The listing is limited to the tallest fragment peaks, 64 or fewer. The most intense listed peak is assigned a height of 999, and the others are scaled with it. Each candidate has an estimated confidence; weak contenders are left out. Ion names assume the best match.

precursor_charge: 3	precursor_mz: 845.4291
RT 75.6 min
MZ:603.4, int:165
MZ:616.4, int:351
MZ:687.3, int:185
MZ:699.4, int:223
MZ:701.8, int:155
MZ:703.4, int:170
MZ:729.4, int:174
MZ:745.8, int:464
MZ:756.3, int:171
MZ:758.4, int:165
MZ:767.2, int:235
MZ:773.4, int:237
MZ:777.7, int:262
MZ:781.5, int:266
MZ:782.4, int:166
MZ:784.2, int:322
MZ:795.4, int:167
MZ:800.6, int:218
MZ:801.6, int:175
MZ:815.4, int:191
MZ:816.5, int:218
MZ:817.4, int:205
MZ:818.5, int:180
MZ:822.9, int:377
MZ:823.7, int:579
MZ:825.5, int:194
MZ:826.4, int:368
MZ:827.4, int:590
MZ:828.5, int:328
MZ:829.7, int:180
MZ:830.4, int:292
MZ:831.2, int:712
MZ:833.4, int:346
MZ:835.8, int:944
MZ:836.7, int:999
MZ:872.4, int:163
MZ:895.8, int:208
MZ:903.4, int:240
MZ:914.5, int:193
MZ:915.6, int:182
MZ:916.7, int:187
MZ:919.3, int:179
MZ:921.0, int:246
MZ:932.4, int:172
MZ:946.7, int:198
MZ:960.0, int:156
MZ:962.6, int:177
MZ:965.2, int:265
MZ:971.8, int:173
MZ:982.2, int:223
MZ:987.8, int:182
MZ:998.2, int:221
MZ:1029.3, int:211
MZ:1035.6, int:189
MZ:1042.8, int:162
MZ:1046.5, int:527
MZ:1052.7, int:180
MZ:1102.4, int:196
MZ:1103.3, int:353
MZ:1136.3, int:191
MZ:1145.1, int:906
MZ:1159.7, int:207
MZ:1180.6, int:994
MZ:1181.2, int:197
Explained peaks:
- y5, 616.4
- y6 +L, 729.4
- y15++, 831.2
- b17++, 903.4
- b18++ +L, 960.0
- b21++ +EQI, 1145.1
- b22++ +A, 1180.6
Ranked matches: {"LSQQLDGMDYAAAQAELLEQIAR": 0.90}
Formula: C108H176N30O38S
Theoretical neutral mass: 2533.2483 Da
Error: +6.8 ppm
Matched intensity: 19%
Backbone bonds with an ion: 5 of 22
Protein match: ATP synthase epsilon chain (atpC, A0A1E7YJA4)
Taxon: Acidithiobacillus caldus
Observed mass: 2533.265 Da
Stretches of unproven order: L1-M8, D9-L17, E19-I21

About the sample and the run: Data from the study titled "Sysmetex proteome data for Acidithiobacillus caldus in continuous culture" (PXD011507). Origin (species): Acidithiobacillus caldus. Conditions of this sample: strain: DSM 8584; genome: GCF_000175575.2; setting: axenic continuous culture, 38 °C; medium: Mackintosh basal salt medium with 5 mM potassium tetrathionate, pH 2.0. Proteins were proteolysed with trypsin. The spectra come from LTQ Orbitrap Elite, and fragmentation was by CID. Expect fragment mass errors of up to 0.5 m/z.